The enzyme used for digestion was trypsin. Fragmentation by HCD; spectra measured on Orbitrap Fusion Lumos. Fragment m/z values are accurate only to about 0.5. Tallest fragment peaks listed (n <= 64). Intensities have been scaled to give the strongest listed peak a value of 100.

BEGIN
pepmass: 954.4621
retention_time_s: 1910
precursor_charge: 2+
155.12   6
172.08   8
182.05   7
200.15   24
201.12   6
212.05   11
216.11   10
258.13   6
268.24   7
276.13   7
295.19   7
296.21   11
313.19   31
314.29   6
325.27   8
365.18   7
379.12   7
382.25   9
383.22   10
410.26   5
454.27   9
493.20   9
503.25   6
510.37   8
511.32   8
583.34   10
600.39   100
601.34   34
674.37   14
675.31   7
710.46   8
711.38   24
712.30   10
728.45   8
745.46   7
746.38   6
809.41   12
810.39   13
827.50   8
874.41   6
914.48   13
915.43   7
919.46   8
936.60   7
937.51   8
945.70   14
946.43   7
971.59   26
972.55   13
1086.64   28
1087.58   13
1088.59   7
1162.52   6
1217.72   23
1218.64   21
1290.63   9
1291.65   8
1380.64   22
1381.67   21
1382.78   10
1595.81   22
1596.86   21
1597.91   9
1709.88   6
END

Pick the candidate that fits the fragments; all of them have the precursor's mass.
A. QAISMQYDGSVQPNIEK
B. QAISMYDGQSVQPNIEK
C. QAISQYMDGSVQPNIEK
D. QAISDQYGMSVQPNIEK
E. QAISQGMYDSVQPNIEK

Choice C (QAISQYMDGSVQPNIEK). The b and y ion matches total 12 for A, 10 for B, 14 for C, 9 for D and 10 for E.

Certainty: 0.99
Fragment annotation:
- 172.08: a2
- 182.05: b2-H2O
- 200.15: b2
- 258.13: y2-H2O
- 276.13: y2
- 295.19: b3-H2O
- 296.21: b3-NH3
- 313.19: b3
- 382.25: b4-H2O
- 383.22: b4-NH3
- 503.25: y4
- 510.37: b5-H2O
- 511.32: b5-NH3
- 583.34: y5-NH3
- 600.39: y5
- 601.34: y5+i
- 674.37: b6-NH3
- 675.31: b6-NH3+i
- 710.46: y6-H2O
- 711.38: y6-NH3
- 712.30: y6-NH3+i
- 728.45: y6
- 809.41: y7-H2O
- 810.39: y7-NH3
- 827.50: y7
- 914.48: y8
- 915.43: y8+i
- 919.46: b8-H2O
- 937.51: b8
- 945.70: parent-H2O²⁺
- 971.59: y9
- 972.55: y9+i
- 1086.64: y10
- 1087.58: y10+i
- 1162.52: b11-H2O
- 1217.72: y11
- 1218.64: y11+i
- 1290.63: b12-H2O
- 1380.64: y12
- 1381.67: y12+i
- 1595.81: y14
- 1596.86: y14+i